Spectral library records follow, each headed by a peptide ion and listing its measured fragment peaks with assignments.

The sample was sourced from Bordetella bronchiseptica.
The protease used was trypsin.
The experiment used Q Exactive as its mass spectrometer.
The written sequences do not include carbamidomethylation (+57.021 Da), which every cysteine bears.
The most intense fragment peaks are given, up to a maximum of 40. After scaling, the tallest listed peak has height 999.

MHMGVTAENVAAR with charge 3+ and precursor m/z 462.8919
102.056 375 immonium E
104.563 129
110.072 223 immonium H
115.087 149 int. AA-CO
120.081 133
129.103 139
130.087 111
143.082 111 int. AA
145.098 101 int. TA-CO
158.092 204 y1-NH3
173.092 163 int. TA
175.119 661 y1
186.124 194
201.087 144 int. AE
211.065 125
217.065 95
226.083 103
229.129 193 y2-NH3
239.061 118
246.156 296 y2
267.091 140
269.107 346 b2
300.167 138 y3-NH3
317.193 999 y3
354.124 129
400.147 144 b3
416.262 311 y4
418.257 103
427.122 207
455.152 191
457.166 154 b4
513.279 152 y5-NH3
530.306 551 y5
554.219 107
556.236 142 b5
637.262 116
639.275 143 b6-H2O
642.326 218 y6-NH3
659.347 257 y6
730.383 141 y7
Assignment confidence: 99%